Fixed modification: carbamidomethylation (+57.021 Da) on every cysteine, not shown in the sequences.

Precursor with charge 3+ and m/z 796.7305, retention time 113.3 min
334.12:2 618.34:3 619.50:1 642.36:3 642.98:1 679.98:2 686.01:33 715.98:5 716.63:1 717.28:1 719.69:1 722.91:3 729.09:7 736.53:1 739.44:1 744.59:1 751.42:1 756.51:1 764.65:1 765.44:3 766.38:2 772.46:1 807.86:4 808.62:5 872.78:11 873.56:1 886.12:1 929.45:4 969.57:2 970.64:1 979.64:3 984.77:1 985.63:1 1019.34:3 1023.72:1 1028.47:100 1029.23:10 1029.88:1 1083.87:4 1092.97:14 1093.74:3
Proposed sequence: GFEPTLEALFGEKGFFPDTASK
ID confidence: 99%
Lower-ranked matches: -
Matched intensity: 78%
Bonds covered: 10 of 21
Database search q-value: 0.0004
Protein's organism: Gallus gallus
Observed mass: 2387.170 Da
Order taken from the database: G1-F2, A8-L9, G11-F15, P17-K22
Fragment ions: {"1028.47": "y19²⁺", "686.01": "y19³⁺", "1092.97": "y20²⁺", "872.78": "y16²⁺", "729.09": "y20³⁺", "715.98": "y13²⁺", "807.86": "y15²⁺", "929.45": "y17²⁺", "618.34": "y6", "765.44": "y7", "979.64": "y18²⁺", "642.36": "y12²⁺", "766.38": "y7+i", "619.50": "y6+i"}

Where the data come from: The origin of the sample is Gallus gallus. Recorded for this sample: strain: Lohmann Tradition laying hens; material: egg vitelline membrane; time: 0 days (freshly laid); treatment: none (freshly laid). Cleaved with trypsin. MS/MS acquired on LTQ Orbitrap Velos. Fragments were measured at unit resolution, so match them within 0.5 m/z.